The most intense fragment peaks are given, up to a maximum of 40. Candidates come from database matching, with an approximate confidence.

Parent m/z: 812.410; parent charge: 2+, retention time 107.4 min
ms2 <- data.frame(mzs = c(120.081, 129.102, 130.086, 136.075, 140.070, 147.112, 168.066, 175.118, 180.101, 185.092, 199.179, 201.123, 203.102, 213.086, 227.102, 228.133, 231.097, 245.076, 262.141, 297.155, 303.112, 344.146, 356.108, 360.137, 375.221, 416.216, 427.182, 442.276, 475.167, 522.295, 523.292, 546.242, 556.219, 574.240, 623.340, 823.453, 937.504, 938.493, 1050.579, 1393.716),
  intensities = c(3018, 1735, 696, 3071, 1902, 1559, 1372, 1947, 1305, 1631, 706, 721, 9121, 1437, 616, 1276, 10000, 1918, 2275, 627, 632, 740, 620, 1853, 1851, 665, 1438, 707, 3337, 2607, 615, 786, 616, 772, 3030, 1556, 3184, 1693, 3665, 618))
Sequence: TEEDVINSLTFLDK 0.99
Chemical formula: C71H114N16O27 | Monoisotopic mass: 1622.8039 Da | Explained intensity: 79% | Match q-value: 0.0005 | Neutral mass: 1622.805 Da | Order not shown by the fragments: T1-E2, S8-L9
Fragment matches: 120.081 imm F, 129.102 y1-H2O, 130.086 y1-NH3, 147.112 y1, 201.123 internal-SL, 203.102 a2, 213.086 b2-H2O, 228.133 internal-IN, 231.097 b2, 245.076 internal-ED, 262.141 y2, 344.146 internal-EDV, 360.137 b3, 375.221 y3, 416.216 internal-NSLT, 475.167 b4, 522.295 y4, 523.292 y4 13C, 546.242 a5, 556.219 b5-H2O, 574.240 b5, 623.340 y5, 823.453 y7, 937.504 y8, 938.493 y8 13C, 1050.579 y9, 1393.716 y12

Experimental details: Experimental condition: organism: human gut metagenome; material: feces. Protease used: trypsin. The instrument was Q Exactive HF.